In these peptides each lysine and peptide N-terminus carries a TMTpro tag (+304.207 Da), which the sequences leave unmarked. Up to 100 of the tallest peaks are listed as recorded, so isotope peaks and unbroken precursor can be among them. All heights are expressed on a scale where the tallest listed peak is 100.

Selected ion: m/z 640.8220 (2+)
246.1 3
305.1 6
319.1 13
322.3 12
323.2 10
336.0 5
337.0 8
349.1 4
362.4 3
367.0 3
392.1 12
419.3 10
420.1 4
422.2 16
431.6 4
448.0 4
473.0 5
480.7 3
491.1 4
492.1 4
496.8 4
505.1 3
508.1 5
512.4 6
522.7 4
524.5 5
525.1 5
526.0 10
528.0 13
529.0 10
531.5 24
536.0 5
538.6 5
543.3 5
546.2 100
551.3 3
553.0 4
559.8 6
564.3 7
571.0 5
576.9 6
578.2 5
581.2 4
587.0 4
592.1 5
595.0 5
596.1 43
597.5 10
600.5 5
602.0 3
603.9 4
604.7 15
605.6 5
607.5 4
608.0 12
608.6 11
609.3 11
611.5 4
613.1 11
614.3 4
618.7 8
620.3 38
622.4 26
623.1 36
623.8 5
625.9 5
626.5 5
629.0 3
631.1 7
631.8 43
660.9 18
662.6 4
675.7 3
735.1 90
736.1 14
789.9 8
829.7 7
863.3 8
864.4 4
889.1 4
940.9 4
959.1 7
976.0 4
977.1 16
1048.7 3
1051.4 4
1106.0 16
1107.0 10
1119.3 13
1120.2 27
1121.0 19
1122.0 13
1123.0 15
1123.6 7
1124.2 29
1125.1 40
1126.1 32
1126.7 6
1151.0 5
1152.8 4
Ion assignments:
* 546.2 = y4+
* 660.9 = y5+
* 889.1 = y7+
* 392.1 = b1+
* 491.1 = b2+
* 620.3 = b3+
* 735.1 = b4+
* 863.3 = b5+
* 977.1 = b6+
* 1106.0 = b7+
* 528.0 = y4-H2O+
* 473.0 = b2-H2O+
* 602.0 = b3-H2O+
* 959.1 = b6-H2O+
* 592.1 = a3+
* 631.8 = p-H2O++
* 736.1 = b4+ M+1
* 864.4 = b5+ M+1
* 1107.0 = b7+ M+1
What it could be:
* SVEDQNER (0.99)
Molecular formula: C45[13C]7H86N14[15N]2O21 | Monoisotopic mass: 1279.6329 Da | Share of listed intensity explained: 36% | Cleavages seen: 7 of 7 | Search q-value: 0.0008 | Protein's organism: Bacillus phage | Neutral mass: 1279.629 Da | Stretches of unproven order: none

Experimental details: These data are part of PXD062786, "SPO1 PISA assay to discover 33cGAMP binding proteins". The analysed material came from Bacillus phage SPO1. Sample details: material: phage-infected cell lysate; extract: soluble protein after heat treatment (PISA); multiplexed conditions: buffer control, 3′3′-cGAMP 200 µM, 3′3′-cGG 200 µM; heat gradient 48–58 °C. Proteins were cut into peptides with trypsin. Acquired on Orbitrap Eclipse with CID. Fragments were measured at unit resolution, so match them within 0.5 m/z.